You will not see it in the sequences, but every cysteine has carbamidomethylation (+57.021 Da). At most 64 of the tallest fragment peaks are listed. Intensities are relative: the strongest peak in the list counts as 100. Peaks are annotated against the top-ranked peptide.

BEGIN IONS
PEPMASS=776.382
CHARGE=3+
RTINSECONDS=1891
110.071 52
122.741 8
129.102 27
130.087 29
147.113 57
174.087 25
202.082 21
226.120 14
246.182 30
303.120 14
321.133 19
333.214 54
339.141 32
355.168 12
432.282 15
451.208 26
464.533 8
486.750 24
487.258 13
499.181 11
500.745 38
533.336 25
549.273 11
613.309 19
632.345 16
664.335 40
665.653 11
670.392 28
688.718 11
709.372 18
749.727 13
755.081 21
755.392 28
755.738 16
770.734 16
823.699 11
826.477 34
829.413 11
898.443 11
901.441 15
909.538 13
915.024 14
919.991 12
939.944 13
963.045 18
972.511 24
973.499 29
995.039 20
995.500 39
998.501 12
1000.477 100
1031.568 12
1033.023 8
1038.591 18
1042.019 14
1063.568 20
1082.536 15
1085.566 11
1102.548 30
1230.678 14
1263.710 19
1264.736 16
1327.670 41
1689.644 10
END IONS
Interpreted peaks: 147.113 = y1 | 246.182 = y2 | 333.214 = y3 | 432.282 = y4 | 533.336 = y5 | 670.392 = y6 | 826.477 = y8 | 973.499 = y9 | 487.258 = y9^2+ | 1102.548 = y10 | 1327.670 = y12 | 664.335 = y12^2+ | 202.082 = b2 | 339.141 = b3 | 499.181 = b4 | 451.208 = b7^2+ | 1000.477 = b8 | 500.745 = b8^2+ | 549.273 = b9^2+ | 613.309 = b10^2+ | 129.102 = y1-H2O | 130.087 = y1-NH3 | 321.133 = b3-H2O | 174.087 = a2 | 226.120 = int PQ | 110.071 = imm. H
Rank 1: NSHCVRFVPQEM[Oxidation]GVHTVSVK
Match probability: 99%
Mods: oxidation on M12
Protein: Filamin-B (FLNB, O75369)
Location: 2151-2170
Taxon: Homo sapiens
Neutral mass: 2326.124 Da
Residues the ladder does not order: N1-S2, V5-F7, G13-V14

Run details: The sample is from Homo sapiens. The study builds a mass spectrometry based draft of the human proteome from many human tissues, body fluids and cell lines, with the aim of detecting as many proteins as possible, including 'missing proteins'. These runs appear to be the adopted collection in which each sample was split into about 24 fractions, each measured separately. Digestion enzyme: trypsin. MS2 fragmentation method: HCD.